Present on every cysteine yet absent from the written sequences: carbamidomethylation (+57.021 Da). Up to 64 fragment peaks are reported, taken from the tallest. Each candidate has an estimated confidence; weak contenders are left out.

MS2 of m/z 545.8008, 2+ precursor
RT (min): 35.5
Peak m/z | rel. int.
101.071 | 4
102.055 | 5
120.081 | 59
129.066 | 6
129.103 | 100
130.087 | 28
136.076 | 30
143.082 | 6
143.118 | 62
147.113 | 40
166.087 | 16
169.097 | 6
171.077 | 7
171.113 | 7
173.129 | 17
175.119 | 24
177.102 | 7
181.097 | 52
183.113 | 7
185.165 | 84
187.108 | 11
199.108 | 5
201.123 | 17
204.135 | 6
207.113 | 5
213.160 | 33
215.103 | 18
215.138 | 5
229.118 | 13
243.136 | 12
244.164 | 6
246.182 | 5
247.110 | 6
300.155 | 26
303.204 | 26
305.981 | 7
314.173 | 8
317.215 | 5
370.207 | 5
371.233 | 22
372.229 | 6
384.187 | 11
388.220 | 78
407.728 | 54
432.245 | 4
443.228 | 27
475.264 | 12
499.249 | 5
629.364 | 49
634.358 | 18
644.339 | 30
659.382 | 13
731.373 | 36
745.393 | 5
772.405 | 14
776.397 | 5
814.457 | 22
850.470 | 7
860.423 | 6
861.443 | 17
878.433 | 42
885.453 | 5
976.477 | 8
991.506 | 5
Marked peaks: 147.113 = y1 +K, 204.135 = y2 +G, 388.220 = y4 +PS, 644.339 = y7 +GAQ, 731.373 = y8 +S, 878.433 = y9 +F, 213.160 = b2 +VI, 129.103 = y1-18, 130.087 = y1-17, 187.108 = y2-17, 370.207 = y4-18, 499.249 = y5-17, 860.423 = y9-18, 185.165 = a2, 384.187 = internal AQPS, 101.071 = imm Q, 120.081 = imm F
Top hit: VIFSGAQPSGK, 99%
Modified residues: none; Monoisotopic mass: 1089.5819 Da; Mass error: +4.8 ppm; From protein: Tryptophan--tRNA ligase (trpS, Q182U4); Location: 6-16; Measured neutral mass: 1089.587 Da; Residues the ladder does not order: V1-I2, G5-Q7, P8-S9

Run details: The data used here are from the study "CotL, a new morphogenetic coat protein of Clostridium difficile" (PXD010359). The sample is from Clostridioides difficile 630. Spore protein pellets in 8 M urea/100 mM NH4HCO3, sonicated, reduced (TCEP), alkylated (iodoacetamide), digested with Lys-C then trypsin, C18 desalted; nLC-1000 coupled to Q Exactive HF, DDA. Recorded for this sample: strain: 630; material: spores; extract: total spore proteins, urea 8 M. The protease here was trypsin. The spectra come from Q Exactive HF, and fragmentation was by HCD.